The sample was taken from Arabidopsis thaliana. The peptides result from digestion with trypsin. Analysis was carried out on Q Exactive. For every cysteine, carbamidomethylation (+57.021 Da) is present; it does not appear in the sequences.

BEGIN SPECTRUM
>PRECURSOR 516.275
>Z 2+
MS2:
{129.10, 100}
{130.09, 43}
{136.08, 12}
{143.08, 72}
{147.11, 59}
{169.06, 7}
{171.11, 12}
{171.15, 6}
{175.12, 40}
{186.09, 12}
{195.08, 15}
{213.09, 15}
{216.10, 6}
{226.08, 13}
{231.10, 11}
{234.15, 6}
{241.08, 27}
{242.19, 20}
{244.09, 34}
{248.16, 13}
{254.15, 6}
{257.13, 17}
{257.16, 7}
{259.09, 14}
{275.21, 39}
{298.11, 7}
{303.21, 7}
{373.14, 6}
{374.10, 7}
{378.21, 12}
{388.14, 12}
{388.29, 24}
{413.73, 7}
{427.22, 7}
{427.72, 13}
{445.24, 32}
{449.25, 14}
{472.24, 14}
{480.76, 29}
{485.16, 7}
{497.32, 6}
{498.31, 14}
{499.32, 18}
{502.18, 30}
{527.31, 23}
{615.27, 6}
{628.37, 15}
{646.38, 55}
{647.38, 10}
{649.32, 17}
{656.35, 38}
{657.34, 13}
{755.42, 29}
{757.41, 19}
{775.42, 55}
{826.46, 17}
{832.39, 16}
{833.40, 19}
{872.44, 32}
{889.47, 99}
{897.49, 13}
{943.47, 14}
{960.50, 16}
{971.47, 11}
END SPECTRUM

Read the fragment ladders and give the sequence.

Taking the precursor at m/z 516.275 with its charge of 2+, we get a neutral mass of 1030.535 Da.

Reading from the C-terminal end, the y series starts at water plus a proton (19.018):
y1 147.11: +128.09 = K
y2 275.21: +128.10 = K
y3 388.29: +113.08 = L/I
y5 646.38: +258.09 = tentatively E + E
y6 775.42: +129.04 = E
y7 889.47: +114.05 = N
y8 960.50: +71.03 = A
From: last y ion; to: whole peptide (MH+); difference: 71.04 = A

From the N-terminus, the b series, with one proton (1.007) as its origin:
b2 143.08: +142.07 = tentatively A + A
b3 257.13: +114.05 = N

Putting the steps together: AANE[gap 258.09]LKK. This is not a full sequence. Each L may be isoleucine.

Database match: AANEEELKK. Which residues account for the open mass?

EE weighs 258.085, for the gap of 258.09.
Its calculated mass is 1030.529 Da, and the precursor gives 1030.535.

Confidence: 0.99
What each peak is: 129.10: y1-H2O, 130.09: y1-NH3, 143.08: b2, 147.11: y1, 186.09: int(AN), 216.10: int(NE-CO), 226.08: int(NE-H2O), 231.10: int(EE-CO), 241.08: int(EE-H2O), 242.19: int(LK), 244.09: int(NE), 257.13: b3, 259.09: int(EE), 275.21: y2, 373.14: int(NEE), 388.14: int(EEE), 388.29: y3, 445.24: y7++, 472.24: y8-NH3++, 480.76: y8++, 499.32: y4-H2O, 502.18: int(NEEE), 628.37: y5-H2O, 646.38: y5, 757.41: y6-H2O, 775.42: y6, 872.44: y7-NH3, 889.47: y7, 943.47: y8-NH3, 960.50: y8